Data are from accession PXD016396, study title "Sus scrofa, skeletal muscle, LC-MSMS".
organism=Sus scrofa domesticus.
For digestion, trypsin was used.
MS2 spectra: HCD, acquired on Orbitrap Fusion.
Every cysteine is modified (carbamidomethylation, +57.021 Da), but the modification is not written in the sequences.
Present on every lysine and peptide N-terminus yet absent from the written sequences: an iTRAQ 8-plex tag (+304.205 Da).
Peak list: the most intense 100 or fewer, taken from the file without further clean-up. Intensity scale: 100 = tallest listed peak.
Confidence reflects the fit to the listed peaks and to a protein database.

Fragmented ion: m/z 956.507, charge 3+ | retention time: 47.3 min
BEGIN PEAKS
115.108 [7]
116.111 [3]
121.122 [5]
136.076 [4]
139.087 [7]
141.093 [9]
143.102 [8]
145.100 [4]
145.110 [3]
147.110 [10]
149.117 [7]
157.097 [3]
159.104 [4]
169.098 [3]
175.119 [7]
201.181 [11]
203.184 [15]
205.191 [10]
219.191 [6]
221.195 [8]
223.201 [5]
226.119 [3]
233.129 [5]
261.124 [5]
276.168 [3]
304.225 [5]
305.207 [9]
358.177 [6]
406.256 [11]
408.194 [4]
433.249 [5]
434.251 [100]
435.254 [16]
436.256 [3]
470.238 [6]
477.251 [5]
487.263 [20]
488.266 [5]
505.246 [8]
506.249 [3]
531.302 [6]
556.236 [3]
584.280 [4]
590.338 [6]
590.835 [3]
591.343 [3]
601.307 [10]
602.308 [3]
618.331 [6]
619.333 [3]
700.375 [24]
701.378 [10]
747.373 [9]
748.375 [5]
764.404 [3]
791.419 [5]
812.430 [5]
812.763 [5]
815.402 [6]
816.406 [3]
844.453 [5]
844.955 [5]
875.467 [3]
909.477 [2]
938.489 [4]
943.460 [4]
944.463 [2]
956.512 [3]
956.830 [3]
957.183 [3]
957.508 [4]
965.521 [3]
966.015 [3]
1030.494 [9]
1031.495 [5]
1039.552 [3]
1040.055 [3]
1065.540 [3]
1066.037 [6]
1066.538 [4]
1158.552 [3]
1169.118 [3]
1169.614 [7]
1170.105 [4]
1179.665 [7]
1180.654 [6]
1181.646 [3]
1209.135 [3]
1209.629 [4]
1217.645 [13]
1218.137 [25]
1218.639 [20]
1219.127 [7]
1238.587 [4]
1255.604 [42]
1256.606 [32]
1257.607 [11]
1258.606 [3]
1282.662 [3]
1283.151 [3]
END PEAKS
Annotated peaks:
175.119: y(1) +R
276.168: y(2) +T
487.263: y(4) +PN
601.307: y(5) +N
700.375: y(6) +V
815.402: y(7) +D
943.460: y(8) +Q
1030.494: y(9) +S
1158.552: y(10) +Q
1255.604: y(11) +P
844.453: y(12)++ +K
965.521: y(14)++ +LE
1169.118: y(17)++ +PYF
1217.645: y(18)++ +P
434.251: b(1) +E
531.302: b(2) +P
791.419: b(4) +PY
938.489: b(5) +F
470.238: y(4)-NH3
584.280: y(5)-NH3
1238.587: y(11)-NH3
1209.135: y(18)-NH3++
406.256: a(1)
956.512: precursor+++
226.119: internal PQ
233.129: internal PY-CO
261.124: internal PY
358.177: internal PPY
408.194: internal PYF
505.246: internal PPYF
556.236: internal PQSQD
618.331: internal PPYFL
747.373: internal PPYFLE
136.076: immonium Y
115.108: reporter ion
116.111: reporter ion
121.122: reporter ion
435.254: b(1) M+1
436.256: b(1) M+2
488.266: y(4) M+1
506.249: internal PPYF M+1
602.308: y(5) M+1
619.333: internal PPYFL M+1
701.378: y(6) M+1
748.375: internal PPYFLE M+1
816.406: y(7) M+1
844.955: y(12)++ M+1
944.463: y(8) M+1
966.015: y(14)++ M+1
1031.495: y(9) M+1
1169.614: y(17)++ M+1
1170.105: y(17)++ M+2
1209.629: y(18)-NH3++ M+1
1218.137: y(18)++ M+1
1218.639: y(18)++ M+2
1256.606: y(11) M+1
1257.607: y(11) M+2
1258.606: y(11) M+3
Match: EPPYFLEKPQSQDVNPNTR
P(correct): 99%
Mods: only the fixed ones
Chemical formula: C114[13C]14H199N33[15N]2O39
Share of listed intensity explained: 71%
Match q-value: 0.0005
Protein: Titin (A0A480SN35)
Residues: 233-251
Organism: Sus scrofa
Measured neutral mass: 2866.499 Da
Residues whose order the peaks leave open: P3-Y4, L6-E7, P16-N17